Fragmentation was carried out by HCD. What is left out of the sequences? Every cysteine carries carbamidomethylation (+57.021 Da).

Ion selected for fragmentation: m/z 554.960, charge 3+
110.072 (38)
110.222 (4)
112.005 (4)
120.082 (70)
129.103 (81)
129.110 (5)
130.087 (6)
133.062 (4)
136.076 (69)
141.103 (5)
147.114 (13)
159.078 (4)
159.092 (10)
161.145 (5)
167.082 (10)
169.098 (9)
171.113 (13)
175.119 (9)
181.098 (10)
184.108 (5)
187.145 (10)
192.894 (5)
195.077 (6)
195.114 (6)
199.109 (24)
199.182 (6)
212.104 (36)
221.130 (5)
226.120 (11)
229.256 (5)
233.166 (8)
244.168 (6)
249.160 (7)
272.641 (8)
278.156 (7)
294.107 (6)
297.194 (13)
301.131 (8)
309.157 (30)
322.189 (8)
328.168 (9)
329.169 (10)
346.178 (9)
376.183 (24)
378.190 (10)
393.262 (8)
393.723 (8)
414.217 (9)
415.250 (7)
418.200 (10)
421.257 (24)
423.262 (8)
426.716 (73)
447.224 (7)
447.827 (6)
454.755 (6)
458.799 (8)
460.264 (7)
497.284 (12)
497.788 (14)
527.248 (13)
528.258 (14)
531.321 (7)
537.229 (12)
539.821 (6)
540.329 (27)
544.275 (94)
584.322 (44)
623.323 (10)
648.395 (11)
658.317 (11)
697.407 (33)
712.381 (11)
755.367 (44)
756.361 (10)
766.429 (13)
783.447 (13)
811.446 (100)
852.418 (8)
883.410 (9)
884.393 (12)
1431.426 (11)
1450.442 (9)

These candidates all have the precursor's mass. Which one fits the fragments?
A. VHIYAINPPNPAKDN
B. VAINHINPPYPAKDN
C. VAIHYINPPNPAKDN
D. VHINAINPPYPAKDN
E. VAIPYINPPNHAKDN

Pick C, VAIHYINPPNPAKDN. Matched b and y ions stand at 14 for A, 7 for B, 16 for C, 6 for D and 4 for E.

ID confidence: confident, 99%
Annotated peaks: 133.062 -> y1, 376.183 -> y3, 447.224 -> y4, 544.275 -> y5, 272.641 -> y5^2+, 658.317 -> y6, 755.367 -> y7, 378.190 -> y7^2+, 852.418 -> y8, 426.716 -> y8^2+, 171.113 -> b2, 421.257 -> b4, 584.322 -> b5, 697.407 -> b6, 811.446 -> b7, 454.755 -> b8^2+, 527.248 -> y5-NH3, 418.200 -> y8-NH3^2+, 393.262 -> a4, 141.103 -> internal PA-CO, 169.098 -> internal PA, 184.108 -> internal NP-CO, 195.114 -> internal PP, 212.104 -> internal NP, 297.194 -> internal PAK, 301.131 -> internal HY, 309.157 -> internal NPP, 322.189 -> internal AIH, 414.217 -> internal IHY, 528.258 -> internal HYIN, 110.072 -> Imm-H, 136.076 -> Imm-Y